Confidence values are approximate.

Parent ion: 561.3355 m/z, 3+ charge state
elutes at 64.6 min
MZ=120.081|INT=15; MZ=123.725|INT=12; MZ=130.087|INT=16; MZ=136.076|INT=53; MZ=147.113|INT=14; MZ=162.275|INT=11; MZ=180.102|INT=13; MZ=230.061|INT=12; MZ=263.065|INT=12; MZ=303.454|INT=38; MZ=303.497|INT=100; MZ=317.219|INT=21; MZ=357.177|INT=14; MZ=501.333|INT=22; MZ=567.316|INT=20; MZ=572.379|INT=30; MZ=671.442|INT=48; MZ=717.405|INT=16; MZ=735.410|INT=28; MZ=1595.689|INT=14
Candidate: QEVPIPAYLVAIAIGK [near certain, 99%]
Chemical formula: C80H132N18O21
Precursor error: +1.9 ppm
Bonds covered: 8 of 15
Order taken from the database: Q1-V3, P4-I5, P6-A7, Y8-L9, I12-A13, I14-G15
Peak annotations: y(1)-NH3 at 130.087, immonium Y at 136.076, y(1) at 147.113, y(3) at 317.219, b(3) at 357.177, y(5) at 501.333, b(5) at 567.316, y(6) at 572.379, y(7) at 671.442, b(7)-H2O at 717.405, b(7) at 735.410

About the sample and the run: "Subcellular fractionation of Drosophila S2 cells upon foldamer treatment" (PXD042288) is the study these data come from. The biological material was derived from Drosophila melanogaster. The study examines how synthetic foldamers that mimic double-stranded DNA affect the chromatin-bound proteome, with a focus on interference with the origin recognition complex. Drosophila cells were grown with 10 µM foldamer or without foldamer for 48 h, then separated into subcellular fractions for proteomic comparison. Cells were separated with a subcellular protein fractionation kit with an adapted MNase step, then digested by iST with SP3. Peptides were run on nanoLC C18 with a 50-min gradient and DDA on a Q Exactive HF or Orbitrap Exploris 480. Sample details: material: cultured cells; medium: Schneider's Drosophila medium; time: 48 h. Protein cleavage by trypsin. MS2 spectra: HCD, acquired on Q Exactive HF.